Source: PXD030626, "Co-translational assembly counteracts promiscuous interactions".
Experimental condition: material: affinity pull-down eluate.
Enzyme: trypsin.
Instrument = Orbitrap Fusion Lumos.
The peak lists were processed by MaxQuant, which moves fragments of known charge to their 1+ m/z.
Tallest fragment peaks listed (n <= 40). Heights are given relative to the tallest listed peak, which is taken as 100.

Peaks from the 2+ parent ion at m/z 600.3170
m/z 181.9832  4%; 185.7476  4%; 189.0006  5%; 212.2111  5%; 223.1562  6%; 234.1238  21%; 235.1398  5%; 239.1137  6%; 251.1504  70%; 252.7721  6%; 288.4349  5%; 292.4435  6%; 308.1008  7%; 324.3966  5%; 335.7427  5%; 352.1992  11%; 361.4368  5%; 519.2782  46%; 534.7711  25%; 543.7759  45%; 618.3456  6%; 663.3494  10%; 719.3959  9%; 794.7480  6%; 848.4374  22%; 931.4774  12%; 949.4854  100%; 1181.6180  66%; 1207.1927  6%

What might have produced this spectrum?
IHTETVPSSTK [99%]

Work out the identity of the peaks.
223.1562 (a(2)); 239.1137 (internal HT); 251.1504 (b(2)); 352.1992 (b(3)); 519.2782 (y(5)); 534.7711 (y(10)-H2O^2); 543.7759 (y(10)^2); 618.3456 (y(6)); 663.3494 (b(6)-H2O); 719.3959 (y(7)); 848.4374 (y(8)); 931.4774 (y(9)-H2O); 949.4854 (y(9))

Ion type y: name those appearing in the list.
y5, y6, y7, y8, y9 and y10.

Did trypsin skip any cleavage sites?
None were missed.

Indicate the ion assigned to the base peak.
Identity of m/z 949.4854: y(9) - the last 9 residues (TETVPSSTK), charge 1+.